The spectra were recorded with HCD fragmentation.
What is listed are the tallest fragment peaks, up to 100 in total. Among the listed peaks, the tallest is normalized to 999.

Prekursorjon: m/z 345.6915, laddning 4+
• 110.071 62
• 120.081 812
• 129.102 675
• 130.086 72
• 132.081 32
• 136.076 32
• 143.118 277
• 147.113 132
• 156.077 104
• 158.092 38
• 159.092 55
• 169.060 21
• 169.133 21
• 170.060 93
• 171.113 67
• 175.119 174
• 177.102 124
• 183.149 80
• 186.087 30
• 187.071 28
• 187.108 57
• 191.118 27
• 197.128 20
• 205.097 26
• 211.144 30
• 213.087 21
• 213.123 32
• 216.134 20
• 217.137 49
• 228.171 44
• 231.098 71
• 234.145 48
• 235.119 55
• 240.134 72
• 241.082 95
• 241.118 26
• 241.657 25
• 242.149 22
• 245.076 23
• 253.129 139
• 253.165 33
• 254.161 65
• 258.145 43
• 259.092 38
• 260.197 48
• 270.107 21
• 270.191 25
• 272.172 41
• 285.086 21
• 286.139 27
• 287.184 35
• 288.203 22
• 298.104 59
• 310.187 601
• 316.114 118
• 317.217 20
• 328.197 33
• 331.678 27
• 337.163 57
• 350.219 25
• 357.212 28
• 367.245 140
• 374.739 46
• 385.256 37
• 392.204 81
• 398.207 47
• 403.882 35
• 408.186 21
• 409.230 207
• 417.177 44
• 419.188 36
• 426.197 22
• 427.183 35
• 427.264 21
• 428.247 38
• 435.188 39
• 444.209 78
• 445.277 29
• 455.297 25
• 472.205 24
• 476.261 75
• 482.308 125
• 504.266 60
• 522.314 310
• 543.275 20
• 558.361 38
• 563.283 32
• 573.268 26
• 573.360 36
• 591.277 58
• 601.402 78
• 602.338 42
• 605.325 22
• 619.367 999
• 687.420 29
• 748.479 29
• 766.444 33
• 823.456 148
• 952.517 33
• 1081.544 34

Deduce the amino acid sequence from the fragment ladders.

Precursor (4+) at m/z 345.6915: neutral mass 1378.737 Da.

y series, reading in from the C-terminus, initial value water plus a proton (19.018):
y1 156.077: +137.059 = H
y2 253.129: +97.052 = P
y3 409.230: +156.101 = R
y4 522.314: +113.084 = L/I
y5 619.367: +97.053 = P
y7 823.456: +204.089 = a gap consistent with F + G
y9 1081.544: +258.088 = a mass that would fit E + E
The gap from the last y ion to the whole peptide (MH+) is 298.20, which corresponds to a stretch that the mass alone does not identify

b series, reading in from the N-terminus, initial value a proton (1.007):
b2 171.113: +170.106 = a gap consistent with A + V, or G + L/I
b4 428.247: +257.134 = a gap consistent with A + W, or E + K, or R + T

Between the cleavages of b 171.113 and y 1081.544, by the precursor mass: 128.09 = K
Between the cleavages of b 428.247 and y 1081.544, by the precursor mass: 129.04 = E
Between the cleavages of b 428.247 and y 823.456, by the precursor mass: 129.05 = E

The steps fix {170.106}KEE{204.089}PLRPH, where a mass stands for residues that they leave open. L is written for L/I.

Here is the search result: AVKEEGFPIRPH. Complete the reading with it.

The gap of 170.106 is AV, calculated 170.106.
The gap of 204.089 is GF, calculated 204.090.
The whole peptide comes to 1378.736 Da, against 1378.737 measured.

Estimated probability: 99%
Peak identities:
110.071	immonium H
120.081	immonium F
143.118	a2
156.077	y1
169.060	int(EG-H2O)
171.113	b2
177.102	int(GF-CO)
183.149	int(PI-CO)
187.071	int(EG)
205.097	int(GF)
211.144	int(PI)
228.171	int(VK)
231.098	int(EE-CO)
235.119	y2-H2O
240.134	int(KE-H2O)
241.082	int(EE-H2O)
253.129	y2
254.161	int(RP)
258.145	int(KE)
259.092	int(EE)
270.191	int(IR)
298.104	int(EEG-H2O)
310.187	y5++
316.114	int(EEG)
357.212	int(VKE)
367.245	int(PIR)
392.204	y3-NH3
403.882	y10+++
409.230	y3
428.247	b4
444.209	int(KEEG)
522.314	y4
602.338	y5-NH3
605.325	y10++
619.367	y5
823.456	y7
1081.544	y9